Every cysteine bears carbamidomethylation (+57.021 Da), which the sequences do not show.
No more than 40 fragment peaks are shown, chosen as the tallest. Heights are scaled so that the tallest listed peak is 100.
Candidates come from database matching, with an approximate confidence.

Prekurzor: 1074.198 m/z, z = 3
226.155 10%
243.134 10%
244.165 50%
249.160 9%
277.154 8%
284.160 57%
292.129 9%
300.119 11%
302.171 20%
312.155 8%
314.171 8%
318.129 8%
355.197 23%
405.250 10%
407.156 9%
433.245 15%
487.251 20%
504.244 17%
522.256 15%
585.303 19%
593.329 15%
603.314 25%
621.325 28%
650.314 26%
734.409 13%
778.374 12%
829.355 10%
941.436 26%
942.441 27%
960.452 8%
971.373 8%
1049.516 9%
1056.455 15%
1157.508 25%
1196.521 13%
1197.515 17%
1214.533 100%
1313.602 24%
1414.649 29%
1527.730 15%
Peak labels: y(2)+ +PK (244.165), y(4)+ +NE (487.251), y(5)+ +Y (650.314), y(6)+ +Q (778.374), y(7)+ +Y (941.436), y(8)+ +D (1056.455), y(9)+ +T (1157.508), y(10)+ +G (1214.533), y(11)+ +V (1313.602), y(12)+ +T (1414.649), y(13)+ +L (1527.730), b(3)+ +STL (302.171), b(5)+ +YG (522.256), b(6)+ +V (621.325), b(7)+ +I (734.409), b(10)+ +EAD (1049.516), y(2)-H2O+ (226.155), y(3)-H2O+ (355.197), y(10)-H2O+ (1196.521), y(10)-NH3+ (1197.515), b(3)-H2O+ (284.160), b(5)-H2O+ (504.244), b(6)-H2O+ (603.314), a(6)+ (593.329), internal-IE (243.134), internal-LY-CO (249.160), internal-LY (277.154), internal-YQ (292.129), internal-TTD-H2O (300.119), internal-IEA (314.171), internal-TTD (318.129), internal-DYQ (407.156), internal-LYGV (433.245), y(7)+ isotope (942.441)
Call: STLYGVIEADLTTDTLLTVGTDYQYNEPK
Confidence: 0.99
Elemental formula: C143H222N32O52
Calculated monoisotopic mass: 3219.5711 Da
Matched intensity: 92%
Cleavages seen: 16 of 28
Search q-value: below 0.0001
Species: Aliivibrio salmonicida
Measured neutral mass: 3219.572 Da

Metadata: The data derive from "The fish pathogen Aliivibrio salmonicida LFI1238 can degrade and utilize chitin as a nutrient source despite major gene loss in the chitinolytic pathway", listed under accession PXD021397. The sample derives from Aliivibrio salmonicida LFI1238. Sample conditions: strain: LFI1238; medium: minimal medium with 1% beta-chitin as sole carbon source; time: mid-exponential phase. The enzyme used for digestion was trypsin. MS/MS on Q Exactive, fragmentation by HCD.